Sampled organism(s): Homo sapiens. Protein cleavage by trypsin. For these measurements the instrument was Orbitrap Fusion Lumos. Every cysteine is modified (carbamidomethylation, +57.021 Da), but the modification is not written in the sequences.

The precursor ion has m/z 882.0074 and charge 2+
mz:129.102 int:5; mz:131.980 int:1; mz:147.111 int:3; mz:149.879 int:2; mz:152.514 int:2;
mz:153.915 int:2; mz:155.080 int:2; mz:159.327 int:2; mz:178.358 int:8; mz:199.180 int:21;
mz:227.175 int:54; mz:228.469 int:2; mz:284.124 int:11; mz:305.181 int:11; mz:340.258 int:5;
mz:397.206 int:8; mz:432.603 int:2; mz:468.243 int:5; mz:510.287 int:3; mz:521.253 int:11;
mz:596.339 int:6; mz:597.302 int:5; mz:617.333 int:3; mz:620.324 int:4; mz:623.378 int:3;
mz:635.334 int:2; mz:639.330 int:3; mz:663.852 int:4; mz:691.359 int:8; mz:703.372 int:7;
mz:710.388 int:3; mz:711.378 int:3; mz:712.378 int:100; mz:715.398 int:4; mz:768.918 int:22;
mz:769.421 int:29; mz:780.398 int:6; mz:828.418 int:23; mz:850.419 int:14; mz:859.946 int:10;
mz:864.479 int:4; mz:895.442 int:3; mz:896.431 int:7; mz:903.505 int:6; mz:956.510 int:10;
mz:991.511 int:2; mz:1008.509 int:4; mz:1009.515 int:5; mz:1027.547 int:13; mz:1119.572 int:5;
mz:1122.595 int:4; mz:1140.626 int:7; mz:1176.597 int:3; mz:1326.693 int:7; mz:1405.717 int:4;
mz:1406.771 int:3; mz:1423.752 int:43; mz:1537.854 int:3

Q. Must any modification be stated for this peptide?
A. No, none.

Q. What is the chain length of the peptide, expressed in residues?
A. It contains 17 residues.

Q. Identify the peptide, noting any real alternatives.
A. {"LLLPGELAKHAVSEGTK": "99%"}

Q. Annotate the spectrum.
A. 712.38 y14++, 227.18 b2+, 1423.75 y14+, 769.42 y15++ 13C, 828.42 y8+, 768.92 y15++, 199.18 a2+, 1027.55 y10+, 521.25 y5+, 305.18 y3+, 284.12 int PGE, 956.51 y9+, 691.36 y7+, 397.21 int LPGE, 703.37 y14-H2O++, 1140.63 y11+, 1326.69 y13+, 596.34 int PGELAK, 468.24 int PGELA, 129.10 y1-H2O+, 340.26 b3+, 620.32 y6+, 663.85 y13++, 147.11 y1+, 623.38 b6+, 635.33 y12++, 155.08 int PG

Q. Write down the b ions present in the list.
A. b2, b3 and b6.

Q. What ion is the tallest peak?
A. The identity of the m/z 712.378 peak is y14++: the last 14 residues (PGELAKHAVSEGTK), charge 2+.

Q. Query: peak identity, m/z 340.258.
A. That's b3+ at m/z 340.258, in other words the first 3 residues (LLL), charge 1+.